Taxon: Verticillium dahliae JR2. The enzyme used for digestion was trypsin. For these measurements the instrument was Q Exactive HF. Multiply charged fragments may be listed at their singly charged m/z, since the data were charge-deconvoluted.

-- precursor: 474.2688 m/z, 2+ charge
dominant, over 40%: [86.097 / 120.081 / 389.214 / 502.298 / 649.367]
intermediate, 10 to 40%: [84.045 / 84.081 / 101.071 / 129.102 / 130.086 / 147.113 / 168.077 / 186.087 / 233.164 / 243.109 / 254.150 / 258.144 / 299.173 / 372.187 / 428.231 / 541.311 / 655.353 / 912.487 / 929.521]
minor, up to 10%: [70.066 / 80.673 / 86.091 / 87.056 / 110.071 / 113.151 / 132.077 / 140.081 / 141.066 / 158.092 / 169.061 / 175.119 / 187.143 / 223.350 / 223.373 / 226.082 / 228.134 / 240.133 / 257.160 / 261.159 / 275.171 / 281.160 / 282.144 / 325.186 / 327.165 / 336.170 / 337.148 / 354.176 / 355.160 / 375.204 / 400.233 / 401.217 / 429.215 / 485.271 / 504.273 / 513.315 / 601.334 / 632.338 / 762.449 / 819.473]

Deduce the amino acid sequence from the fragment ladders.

Charge 2+ and m/z 474.2688 put the neutral mass of the precursor at 946.523 Da.

y-ion ladder, read starting at the C-terminus, from H2O plus a proton (19.018):
y1 147.113: +128.095 = K
y2 275.171: +128.058 = Q
y3 389.214: +114.043 = N
y4 502.298: +113.084 = L/I
y5 649.367: +147.069 = F
y6 762.449: +113.082 = L/I
y7 819.473: +57.024 = G
Spacing between the final y ion and MH+: 128.06 = Q

b fragments, read from the N-terminus, starting with one proton (1.007):
b2 186.087: +185.080 = possibly A + N, or G + Q
b3 299.173: +113.086 = L/I

Peptide matched to the spectrum: QGIFLNQK, computed mass 946.524 Da. Caveat: nothing in these steps tells L from I.

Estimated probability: 99%
Labelled peaks: 147.113 -> y1, 275.171 -> y2, 389.214 -> y3, 502.298 -> y4, 649.367 -> y5, 325.186 -> y5(2+), 762.449 -> y6, 819.473 -> y7, 186.087 -> b2, 299.173 -> b3, 129.102 -> y1-18, 130.086 -> y1-17, 257.160 -> y2-18, 258.144 -> y2-17, 372.187 -> y3-17, 485.271 -> y4-17, 632.338 -> y5-17, 168.077 -> b2-18, 169.061 -> b2-17, 281.160 -> b3-18, 282.144 -> b3-17, 428.231 -> b4-18, 429.215 -> b4-17, 541.311 -> b5-18, 655.353 -> b6-18, 101.071 -> a1, 158.092 -> a2, 228.134 -> LN internal, 233.164 -> IF-28 internal, 243.109 -> NQ internal, 261.159 -> IF internal, 375.204 -> FLN internal, 84.045 -> immonium Q-17, 84.081 -> immonium K-17, 86.097 -> immonium L/I, 87.056 -> immonium N, 120.081 -> immonium F